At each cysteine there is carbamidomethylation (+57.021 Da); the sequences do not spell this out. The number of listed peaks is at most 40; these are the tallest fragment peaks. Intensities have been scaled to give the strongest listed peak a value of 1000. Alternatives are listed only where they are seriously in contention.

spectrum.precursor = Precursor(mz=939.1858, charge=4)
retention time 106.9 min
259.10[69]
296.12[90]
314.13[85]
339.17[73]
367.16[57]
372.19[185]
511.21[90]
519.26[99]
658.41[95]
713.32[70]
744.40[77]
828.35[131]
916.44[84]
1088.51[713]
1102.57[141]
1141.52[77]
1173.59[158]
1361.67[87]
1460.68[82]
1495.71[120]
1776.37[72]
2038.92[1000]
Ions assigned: 744.40 y6, 916.44 y8 +GD, 1460.68 y12, 2038.92 y18, 1141.52 y21²⁺ +GSV, 713.32 b6, 828.35 b7 +D, 1088.51 b9 +LF, 296.12 internal PDT-H2O, 314.13 internal PDT
Suggested sequence: AVEFHEDLFPDTAGSVPASDAHTWWAGDNQQVQK (60%)
Observed mass: 3752.714 Da

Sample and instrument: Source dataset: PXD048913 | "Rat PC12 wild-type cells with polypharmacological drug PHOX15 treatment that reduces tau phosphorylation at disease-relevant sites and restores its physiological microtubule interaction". The sample was sourced from Rattus norvegicus. The digesting enzyme was trypsin. Instrument: Q Exactive.